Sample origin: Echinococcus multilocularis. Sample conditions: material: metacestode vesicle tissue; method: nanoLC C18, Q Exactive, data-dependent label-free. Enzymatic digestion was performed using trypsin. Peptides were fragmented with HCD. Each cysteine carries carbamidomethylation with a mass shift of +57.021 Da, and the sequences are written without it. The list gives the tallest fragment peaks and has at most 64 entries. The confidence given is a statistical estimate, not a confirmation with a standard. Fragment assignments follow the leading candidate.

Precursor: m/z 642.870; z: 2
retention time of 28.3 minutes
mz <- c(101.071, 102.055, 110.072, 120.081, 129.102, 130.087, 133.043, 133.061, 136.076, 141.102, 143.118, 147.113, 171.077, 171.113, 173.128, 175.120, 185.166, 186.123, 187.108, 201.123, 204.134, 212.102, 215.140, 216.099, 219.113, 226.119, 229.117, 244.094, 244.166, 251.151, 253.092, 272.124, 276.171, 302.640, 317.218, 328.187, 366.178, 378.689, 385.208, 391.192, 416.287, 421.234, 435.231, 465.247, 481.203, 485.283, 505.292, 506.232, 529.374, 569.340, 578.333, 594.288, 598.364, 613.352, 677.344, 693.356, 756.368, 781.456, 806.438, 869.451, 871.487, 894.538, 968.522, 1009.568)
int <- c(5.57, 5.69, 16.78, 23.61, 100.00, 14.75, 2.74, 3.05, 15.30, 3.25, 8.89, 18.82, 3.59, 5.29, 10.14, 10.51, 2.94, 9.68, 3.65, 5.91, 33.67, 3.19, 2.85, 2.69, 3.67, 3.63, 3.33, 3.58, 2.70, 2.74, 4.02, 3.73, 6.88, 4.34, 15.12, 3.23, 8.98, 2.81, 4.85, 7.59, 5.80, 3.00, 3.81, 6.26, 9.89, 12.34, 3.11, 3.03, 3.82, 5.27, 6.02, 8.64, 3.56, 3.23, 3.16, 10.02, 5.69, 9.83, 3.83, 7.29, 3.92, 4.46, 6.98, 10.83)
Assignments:
147.113  y1 +K
204.134  y2 +G
317.218  y3 +L
416.287  y4 +V
529.374  y5 +I
781.456  y7 +HD
894.538  y8 +L
1009.568  y9 +D
505.292  y9(2+)
569.340  y10(2+) +K
276.171  b2 +FK
756.368  b6
378.689  b6(2+)
869.451  b7 +I
435.231  b7(2+)
968.522  b8 +V
129.102  y1-H2O
130.087  y1-NH3
186.123  y2-H2O
187.108  y2-NH3
328.187  internal-DIV
366.178  internal-DLH
465.247  internal-HDIV
481.203  internal-DLHD
110.072  H immonium
120.081  F immonium
Best hit: FKDLHDIVLGK (99%)
Calculated mass: 1283.7238 Da
Intensity explained: 63%
Cleavages seen: 9 of 10
Protein's organism: Echinococcus multilocularis
Neutral mass: 1283.725 Da